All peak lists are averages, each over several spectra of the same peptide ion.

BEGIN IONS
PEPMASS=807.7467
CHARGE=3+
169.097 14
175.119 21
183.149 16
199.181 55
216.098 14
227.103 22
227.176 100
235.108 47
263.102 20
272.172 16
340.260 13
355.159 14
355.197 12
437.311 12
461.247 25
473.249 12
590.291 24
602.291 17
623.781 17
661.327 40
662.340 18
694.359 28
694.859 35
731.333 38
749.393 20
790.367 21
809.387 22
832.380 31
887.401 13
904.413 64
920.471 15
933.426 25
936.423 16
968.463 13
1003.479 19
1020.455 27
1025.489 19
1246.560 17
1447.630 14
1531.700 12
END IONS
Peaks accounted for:
y1: 175.119
a2: 199.181
internal-SQ: 216.098
internal-PE: 227.103
b2: 227.176
b3: 340.260
b4: 437.311
y4: 461.247
y5: 590.291
y11(2+): 623.781
y6: 661.327
y6 iso1: 662.340
y7: 790.367
y8: 904.413
y17(2+): 936.423
y9: 1003.479
y11: 1246.560
y14: 1531.700
Top candidate: ILIPLPENPTSDQVNEAESQAR, 99%
Calculated monoisotopic mass: 2420.2183 Da; Matched intensity: 52%; Backbone bonds with an ion: 13 of 21; Source protein: Chaperone SurA (surA, P0ABZ6); Residues: 179-200; Protein's organism: Escherichia coli; Residues whose order the peaks leave open: P6-N8, P9-S11, D12-Q13, S19-A21

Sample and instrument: Sample organism: Escherichia coli. Fragmentation: HCD.